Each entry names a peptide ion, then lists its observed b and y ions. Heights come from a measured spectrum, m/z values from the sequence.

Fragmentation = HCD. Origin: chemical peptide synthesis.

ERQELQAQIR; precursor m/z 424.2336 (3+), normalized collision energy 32
175.12: 250 y1
272.13: 30 b4++
286.15: 80 b2
288.20: 150 y2
328.67: 10 b5++
414.21: 140 b3
416.26: 240 y3
487.30: 869 y4
543.25: 999 b4
571.33: 10 y9++
615.36: 500 y5
656.34: 280 b5
728.44: 30 y6
784.39: 60 b6

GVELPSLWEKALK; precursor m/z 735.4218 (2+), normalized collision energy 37
147.11: 110 y1
157.10: 999 b2
260.20: 60 y2
286.14: 799 b3
331.23: 80 y3
399.22: 30 b4
459.33: 200 y4
487.79: 20 y8++
536.31: 260 y9++
588.37: 140 y5
592.86: 30 y10++
774.45: 190 y6
887.53: 90 y7
974.57: 160 y8
1071.62: 639 y9
1184.70: 40 y10
1313.75: 30 y11

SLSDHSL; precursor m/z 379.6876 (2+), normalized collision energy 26
110.07: 40 imm. H
132.10: 30 y1
201.12: 220 b2
219.13: 20 y2
288.16: 20 b3
336.17: 30 y6++
356.19: 140 y3
471.22: 50 y4
540.24: 230 b5
558.25: 999 y5
627.27: 10 b6
671.34: 40 y6

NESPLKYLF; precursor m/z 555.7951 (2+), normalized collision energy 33
166.09: 719 y1
244.09: 999 b2
279.17: 140 y2
331.12: 250 b3
390.74: 230 y6++
428.18: 20 b4
434.25: 30 y7++
442.23: 50 y3
541.26: 60 b5
570.33: 250 y4
669.36: 90 b6
683.41: 70 y5
780.47: 519 y6
832.42: 390 b7
867.50: 320 y7
945.50: 140 b8

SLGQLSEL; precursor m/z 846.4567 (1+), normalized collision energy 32
201.12: 979 b2
258.14: 200 b3
261.14: 80 y2
348.18: 100 y3
386.20: 999 b4
461.26: 130 y4
499.29: 470 b5
586.32: 120 b6
715.36: 70 b7

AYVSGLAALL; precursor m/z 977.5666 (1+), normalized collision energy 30
235.11: 559 b2
245.19: 80 y2
334.18: 300 b3
421.21: 280 b4
478.23: 390 b5
591.31: 799 b6
662.35: 989 b7
733.39: 999 b8
846.47: 160 b9

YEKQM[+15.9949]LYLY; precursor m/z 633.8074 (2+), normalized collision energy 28
182.08: 859 y1
293.11: 310 b2
295.17: 909 y2
348.65: 100 b5++
405.20: 360 b6++
421.21: 30 b3
458.23: 70 y3
486.73: 440 b7++
487.75: 20 y7++
543.27: 140 b8++
549.27: 70 b4
696.30: 180 b5
809.39: 649 b6
972.45: 999 b7
974.50: 300 y7
1085.53: 380 b8
1103.54: 80 y8

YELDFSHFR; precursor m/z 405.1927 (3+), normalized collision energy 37
175.12: 609 y1
230.13: 400 y3++
273.64: 280 y4++
293.11: 130 b2
322.19: 719 y2
347.18: 150 y5++
404.69: 100 y6++
459.25: 539 y3
461.23: 20 y7++
546.28: 999 y4
693.35: 609 y5
808.37: 569 y6
921.46: 20 y7

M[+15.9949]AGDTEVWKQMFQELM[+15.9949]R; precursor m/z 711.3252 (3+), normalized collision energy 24
219.08: 384 b2
322.15: 77 y2
391.13: 154 b4
564.28: 154 y4
581.76: 154 b10++
613.80: 154 y9++
692.34: 307 y5
706.84: 384 y10++
720.29: 154 b7
756.38: 230 y11++
820.90: 154 y12++
839.41: 307 y6
871.42: 307 y13++
928.94: 154 y14++
957.45: 999 y15++
970.45: 154 y7
992.97: 154 y16++
1098.51: 154 y8

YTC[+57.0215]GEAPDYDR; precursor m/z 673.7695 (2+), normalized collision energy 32
175.12: 290 y1
265.12: 170 b2
290.15: 50 y2
333.15: 60 y5++
368.67: 10 y6++
425.15: 30 b3
453.21: 420 y3
482.17: 30 b4
541.71: 80 y9++
568.24: 70 y4
592.24: 20 y10++
611.21: 20 b5
665.29: 999 y5
736.33: 639 y6
865.37: 170 y7
922.39: 649 y8
1082.42: 500 y9
1183.47: 70 y10

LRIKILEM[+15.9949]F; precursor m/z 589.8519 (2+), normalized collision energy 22
166.09: 150 y1
270.19: 90 b2
313.12: 480 y2
383.28: 30 b3
433.79: 90 b7++
442.16: 160 y3
507.31: 999 b8++
511.37: 180 b4
555.25: 180 y4
624.46: 270 b5
668.33: 90 y5
737.54: 300 b6
866.58: 450 b7
909.51: 80 y7

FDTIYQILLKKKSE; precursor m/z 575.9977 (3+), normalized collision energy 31
148.06: 20 y1
263.10: 480 b2
363.19: 130 y3
364.15: 180 b3
366.73: 30 y6++
423.28: 30 y7++
479.82: 40 y8++
491.28: 150 y4
543.85: 100 y9++
619.38: 110 y5
625.38: 999 y10++
681.92: 280 y11++
732.46: 949 y6
789.96: 500 y13++
845.55: 170 y7
958.63: 120 y8
1086.69: 50 y9
1249.75: 50 y10

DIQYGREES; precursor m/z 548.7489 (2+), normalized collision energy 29
106.05: 80 y1
229.12: 310 b2
357.18: 290 b3
434.69: 150 y7++
491.24: 10 y8++
496.23: 30 b8++
520.24: 60 b4
577.26: 500 b5
733.36: 20 b6
740.32: 999 y6
862.41: 30 b7
868.38: 629 y7
991.45: 70 b8

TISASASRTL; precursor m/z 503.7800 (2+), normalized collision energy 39
215.14: 200 b2
233.15: 30 y2
302.17: 40 b3
389.25: 20 y3
476.28: 80 y4
547.32: 90 y5
634.35: 260 y6
705.39: 140 y7
774.41: 80 b8
792.42: 999 y8